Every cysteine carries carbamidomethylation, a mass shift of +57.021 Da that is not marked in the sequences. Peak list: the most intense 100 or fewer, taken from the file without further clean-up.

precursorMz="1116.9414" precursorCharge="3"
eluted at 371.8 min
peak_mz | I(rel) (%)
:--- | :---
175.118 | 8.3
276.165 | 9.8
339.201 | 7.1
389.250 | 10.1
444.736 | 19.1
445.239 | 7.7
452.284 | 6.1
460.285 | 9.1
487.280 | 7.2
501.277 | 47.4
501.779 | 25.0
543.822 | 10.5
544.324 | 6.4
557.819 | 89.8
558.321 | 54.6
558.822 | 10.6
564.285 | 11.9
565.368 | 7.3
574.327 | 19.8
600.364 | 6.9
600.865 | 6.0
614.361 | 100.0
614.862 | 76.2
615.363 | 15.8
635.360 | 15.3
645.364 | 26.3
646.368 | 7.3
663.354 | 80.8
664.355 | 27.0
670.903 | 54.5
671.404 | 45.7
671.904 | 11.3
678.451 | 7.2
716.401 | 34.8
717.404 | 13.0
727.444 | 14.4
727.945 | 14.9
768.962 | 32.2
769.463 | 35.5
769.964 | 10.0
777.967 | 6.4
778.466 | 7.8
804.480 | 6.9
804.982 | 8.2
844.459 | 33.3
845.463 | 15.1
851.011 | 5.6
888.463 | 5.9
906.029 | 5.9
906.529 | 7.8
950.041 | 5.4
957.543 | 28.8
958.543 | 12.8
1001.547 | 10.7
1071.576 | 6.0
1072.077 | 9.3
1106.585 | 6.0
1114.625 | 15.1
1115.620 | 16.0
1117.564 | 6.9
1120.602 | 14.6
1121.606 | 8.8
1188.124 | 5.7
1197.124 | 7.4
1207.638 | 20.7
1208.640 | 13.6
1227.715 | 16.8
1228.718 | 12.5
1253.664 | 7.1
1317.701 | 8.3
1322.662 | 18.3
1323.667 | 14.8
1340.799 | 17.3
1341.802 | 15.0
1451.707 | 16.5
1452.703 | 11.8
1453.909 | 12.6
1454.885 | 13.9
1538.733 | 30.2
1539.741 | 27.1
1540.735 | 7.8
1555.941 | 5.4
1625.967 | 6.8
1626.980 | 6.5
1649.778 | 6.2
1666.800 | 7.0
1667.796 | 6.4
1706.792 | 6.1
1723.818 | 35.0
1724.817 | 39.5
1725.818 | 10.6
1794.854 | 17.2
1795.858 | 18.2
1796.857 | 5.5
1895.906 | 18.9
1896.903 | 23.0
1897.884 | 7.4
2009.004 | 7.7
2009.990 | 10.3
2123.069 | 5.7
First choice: [+27.9949]-IREHVPQLLLLLTAGQSEDSYLQAANALTR (45%)
Marked peaks: 175.118 -> y1; 276.165 -> y2; 339.201 -> internal-PQL; 389.250 -> y3; 444.736 -> b7(2+); 445.239 -> b7(2+) 13C; 452.284 -> internal-PQLL; 460.285 -> y4; 501.277 -> b8(2+); 501.779 -> b8(2+) 13C; 557.819 -> b9(2+); 558.321 -> b9(2+) 13C; 558.822 -> b9(2+) 13C2; 564.285 -> b4; 565.368 -> internal-PQLLL; 574.327 -> y5; 614.361 -> b10(2+); 614.862 -> b10(2+) 13C; 615.363 -> b10(2+) 13C2; 635.360 -> a5; 645.364 -> y6; 646.368 -> y6 13C; 663.354 -> b5; 664.355 -> b5 13C; 670.903 -> b11(2+); 671.404 -> b11(2+) 13C; 671.904 -> b11(2+) 13C2; 678.451 -> internal-PQLLLL; 716.401 -> y7; 717.404 -> y7 13C; 727.444 -> b12(2+); 727.945 -> b12(2+) 13C; 768.962 -> b13-H2O(2+); 769.463 -> b13-H2O(2+) 13C; 769.964 -> b13-H2O(2+) 13C2; 777.967 -> b13(2+); 778.466 -> b13(2+) 13C; 804.480 -> b14-H2O(2+); 804.982 -> b14-H2O(2+) 13C; 844.459 -> y8; 845.463 -> y8 13C; 888.463 -> b7; 906.029 -> b16(2+); 906.529 -> b16(2+) 13C; 957.543 -> y9; 958.543 -> y9 13C; 1001.547 -> b8; 1071.576 -> b19(2+); 1072.077 -> b19(2+) 13C; 1106.585 -> b20-NH3(2+); 1114.625 -> b9; 1115.620 -> b9 13C; 1120.602 -> y10; 1121.606 -> y10 13C; 1207.638 -> y11; 1208.640 -> y11 13C; 1227.715 -> b10; 1228.718 -> b10 13C; 1322.662 -> y12; 1323.667 -> y12 13C; 1340.799 -> b11; 1341.802 -> b11 13C; 1451.707 -> y13; 1452.703 -> y13 13C; 1538.733 -> y14; 1539.741 -> y14 13C; 1540.735 -> y14 13C2; 1625.967 -> b14; 1626.980 -> b14 13C; 1649.778 -> y15-NH3; 1666.800 -> y15; 1667.796 -> y15 13C; 1706.792 -> y16-NH3; 1723.818 -> y16; 1724.817 -> y16 13C; 1725.818 -> y16 13C2; 1794.854 -> y17; 1795.858 -> y17 13C; 1796.857 -> y17 13C2; 1895.906 -> y18; 1896.903 -> y18 13C

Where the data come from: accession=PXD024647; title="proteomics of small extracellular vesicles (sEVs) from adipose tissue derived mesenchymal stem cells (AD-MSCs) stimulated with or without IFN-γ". Sample from Homo sapiens. The sample: strain: adipose tissue-derived mesenchymal stem cells (passage 4); material: small extracellular vesicles from culture supernatant; treatment: interferon gamma pre-conditioning; medium: serum-free advanced DMEM with GlutaMAX; time: 48 h conditioning; extract: ultracentrifugation-enriched small extracellular vesicles, tryptic digest. The enzyme used for digestion was trypsin. The experiment used Q Exactive HF as its mass spectrometer.